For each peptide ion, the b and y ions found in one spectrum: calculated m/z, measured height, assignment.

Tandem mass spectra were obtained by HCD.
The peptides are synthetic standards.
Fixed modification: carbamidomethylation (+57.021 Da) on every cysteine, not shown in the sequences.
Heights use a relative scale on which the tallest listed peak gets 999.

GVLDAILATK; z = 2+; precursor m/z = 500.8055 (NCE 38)
ion 147.11: 679 <y1>
ion 157.10: 809 <b2>
ion 248.16: 729 <y2>
ion 270.18: 140 <b3>
ion 319.20: 949 <y3>
ion 432.28: 989 <y4>
ion 545.37: 380 <y5>
ion 616.40: 769 <y6>
ion 731.43: 999 <y7>
ion 844.51: 500 <y8>

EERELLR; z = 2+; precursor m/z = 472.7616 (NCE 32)
ion 175.12: 659 <y1>
ion 259.09: 20 <b2>
ion 288.20: 240 <y2>
ion 343.72: 410 <y5²⁺>
ion 401.29: 280 <y3>
ion 408.24: 999 <y6²⁺>
ion 415.19: 70 <b3>
ion 530.33: 300 <y4>
ion 544.24: 110 <b4>
ion 657.32: 320 <b5>
ion 770.40: 300 <b6>

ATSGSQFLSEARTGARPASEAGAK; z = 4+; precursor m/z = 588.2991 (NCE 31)
ion 147.11: 79 <y1>
ion 173.09: 136 <b2>
ion 218.15: 23 <y2>
ion 346.21: 57 <y4>
ion 448.24: 79 <y14³⁺>
ion 491.26: 23 <y15³⁺>
ion 520.27: 68 <y16³⁺>
ion 557.96: 114 <y17³⁺>
ion 558.29: 136 <y12²⁺>
ion 562.28: 45 <y6>
ion 606.99: 284 <y18³⁺>
ion 649.67: 170 <y19³⁺>
ion 671.86: 23 <y14²⁺>
ion 678.68: 170 <y20³⁺>
ion 692.67: 23 <b21³⁺>
ion 697.34: 11 <b14²⁺>
ion 697.69: 352 <y21³⁺>
ion 726.70: 999 <y22³⁺>
ion 730.37: 34 <y8>
ion 760.38: 91 <y23³⁺>
ion 779.90: 34 <y16²⁺>
ion 836.44: 34 <y17²⁺>
ion 909.98: 68 <y18²⁺>
ion 974.01: 11 <y19²⁺>
ion 1002.99: 23 <b20²⁺>
ion 1017.52: 45 <y20²⁺>

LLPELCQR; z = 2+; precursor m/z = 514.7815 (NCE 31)
ion 175.12: 20 <y1>
ion 227.18: 70 <b2>
ion 303.18: 20 <y2>
ion 401.70: 999 <y6²⁺>
ion 458.24: 10 <y7²⁺>
ion 463.21: 80 <y3>
ion 576.29: 270 <y4>
ion 705.33: 210 <y5>
ion 802.39: 569 <y6>

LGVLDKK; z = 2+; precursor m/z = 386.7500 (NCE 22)
ion 147.11: 110 <y1>
ion 171.11: 230 <b2>
ion 270.18: 190 <b3>
ion 275.21: 490 <y2>
ion 301.70: 200 <y5²⁺>
ion 330.21: 170 <y6²⁺>
ion 383.27: 30 <b4>
ion 390.23: 130 <y3>
ion 498.29: 260 <b5>
ion 503.32: 450 <y4>
ion 602.39: 360 <y5>
ion 626.39: 10 <b6>
ion 659.41: 999 <y6>

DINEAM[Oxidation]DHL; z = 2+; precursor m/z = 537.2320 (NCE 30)
ion 132.10: 160 <y1>
ion 229.12: 350 <b2>
ion 269.16: 210 <y2>
ion 343.16: 90 <b3>
ion 384.19: 100 <y3>
ion 423.18: 110 <y7²⁺>
ion 479.72: 50 <y8²⁺>
ion 531.22: 130 <y4>
ion 602.26: 480 <y5>
ion 731.30: 250 <y6>
ion 845.35: 999 <y7>

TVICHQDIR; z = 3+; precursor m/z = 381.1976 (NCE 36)
ion 175.12: 280 <y1>
ion 201.12: 60 <b2>
ion 288.20: 999 <y2>
ion 334.68: 110 <y5²⁺>
ion 403.23: 80 <y3>
ion 414.69: 90 <y6²⁺>
ion 531.29: 210 <y4>
ion 668.35: 230 <y5>
ion 828.38: 140 <y6>

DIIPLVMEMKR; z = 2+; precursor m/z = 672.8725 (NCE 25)
ion 175.12: 20 <y1>
ion 229.12: 320 <b2>
ion 342.20: 110 <b3>
ion 502.27: 999 <y8²⁺>
ion 558.82: 190 <y9²⁺>
ion 563.30: 20 <y4>
ion 651.41: 10 <b6>
ion 694.34: 70 <y5>
ion 793.41: 60 <y6>
ion 906.49: 20 <y7>
ion 1003.54: 609 <y8>
ion 1116.63: 20 <y9>